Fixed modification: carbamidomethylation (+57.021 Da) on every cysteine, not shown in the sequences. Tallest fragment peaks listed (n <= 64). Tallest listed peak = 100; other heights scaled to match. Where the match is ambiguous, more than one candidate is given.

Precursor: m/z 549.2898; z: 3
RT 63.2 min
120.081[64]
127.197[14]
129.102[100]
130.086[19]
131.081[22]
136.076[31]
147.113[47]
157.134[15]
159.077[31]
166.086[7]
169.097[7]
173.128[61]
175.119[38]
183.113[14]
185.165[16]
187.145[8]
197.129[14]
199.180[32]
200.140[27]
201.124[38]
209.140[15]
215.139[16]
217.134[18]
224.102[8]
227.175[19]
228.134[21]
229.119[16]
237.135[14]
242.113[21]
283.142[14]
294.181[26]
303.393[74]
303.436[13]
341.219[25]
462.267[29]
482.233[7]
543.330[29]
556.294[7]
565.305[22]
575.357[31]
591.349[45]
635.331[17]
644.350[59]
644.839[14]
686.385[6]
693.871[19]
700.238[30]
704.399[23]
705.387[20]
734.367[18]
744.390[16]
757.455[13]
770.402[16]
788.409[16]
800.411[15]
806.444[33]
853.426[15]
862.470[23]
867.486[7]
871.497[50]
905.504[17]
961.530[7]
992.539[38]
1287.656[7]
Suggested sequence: ASTVTGHSVTNPSLFK [confident, 99%]
Molecular formula: C72H116N20O24
Theoretical neutral mass: 1644.8471 Da
Precursor error: +0.3 ppm
Bonds covered: 11 of 15
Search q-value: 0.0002
Precursor neutral mass: 1644.848 Da
Stretches of unproven order: A1-S2, T5-G6, P12-L14
Interpreted peaks: 120.081 -> immonium F; 129.102 -> y1-H2O+; 130.086 -> y1-NH3+; 131.081 -> a2+; 147.113 -> y1+; 159.077 -> b2+; 242.113 -> b3-H2O+; 294.181 -> y2+; 556.294 -> y10-H2O++; 565.305 -> y10++; 591.349 -> y5+; 635.331 -> y12-H2O++; 644.350 -> y12++; 693.871 -> y13++; 705.387 -> y6+; 744.390 -> y14++; 806.444 -> y7+; 905.504 -> y8+; 992.539 -> y9+; 1287.656 -> y12+

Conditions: Digest: trypsin. Peptide fragmentation: HCD.